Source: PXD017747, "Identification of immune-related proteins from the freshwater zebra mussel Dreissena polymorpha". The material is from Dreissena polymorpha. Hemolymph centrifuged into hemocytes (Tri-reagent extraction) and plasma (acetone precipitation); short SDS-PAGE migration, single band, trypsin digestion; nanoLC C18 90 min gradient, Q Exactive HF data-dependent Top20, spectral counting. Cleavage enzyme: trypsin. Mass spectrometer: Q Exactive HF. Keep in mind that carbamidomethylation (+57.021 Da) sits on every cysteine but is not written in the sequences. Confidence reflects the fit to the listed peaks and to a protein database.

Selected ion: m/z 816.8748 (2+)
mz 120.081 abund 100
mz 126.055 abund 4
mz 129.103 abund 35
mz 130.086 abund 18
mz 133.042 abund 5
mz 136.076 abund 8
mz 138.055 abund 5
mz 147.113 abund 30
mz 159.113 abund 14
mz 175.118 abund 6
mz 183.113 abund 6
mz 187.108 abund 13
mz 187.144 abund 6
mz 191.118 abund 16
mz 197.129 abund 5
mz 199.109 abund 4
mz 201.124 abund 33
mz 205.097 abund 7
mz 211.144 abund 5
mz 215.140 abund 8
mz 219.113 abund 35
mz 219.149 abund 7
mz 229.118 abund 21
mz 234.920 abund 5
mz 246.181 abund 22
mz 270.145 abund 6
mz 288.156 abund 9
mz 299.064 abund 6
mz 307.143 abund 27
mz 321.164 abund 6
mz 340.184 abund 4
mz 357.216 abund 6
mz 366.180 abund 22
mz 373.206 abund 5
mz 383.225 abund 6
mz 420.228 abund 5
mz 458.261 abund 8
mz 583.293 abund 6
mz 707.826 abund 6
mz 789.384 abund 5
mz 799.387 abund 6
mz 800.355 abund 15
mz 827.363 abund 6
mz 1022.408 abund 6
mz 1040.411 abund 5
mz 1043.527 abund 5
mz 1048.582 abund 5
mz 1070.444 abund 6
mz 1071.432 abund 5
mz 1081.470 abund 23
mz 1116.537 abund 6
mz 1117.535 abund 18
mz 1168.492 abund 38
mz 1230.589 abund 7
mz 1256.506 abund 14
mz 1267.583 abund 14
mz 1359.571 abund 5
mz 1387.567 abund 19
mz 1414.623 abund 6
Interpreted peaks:
imm(F): 120.081
y1-H2O: 129.103
y1-NH3: 130.086
imm(C(cam)): 133.042
y1: 147.113
VS-CO internal: 159.113
VS internal: 187.108
a2: 191.118
b2: 219.113
y2: 246.181
b3: 366.180
y12 2+: 707.826
y9: 1081.470
y10: 1168.492
y11: 1267.583
a12: 1359.571
b12: 1387.567
y12: 1414.623
Best match: FAFVSPCNANQEVK, carrying a sodium ion in place of a proton (+21.982 Da) at an undetermined site
Confidence: uncertain, 40%
Alternatives: none
Observed mass: 1631.735 Da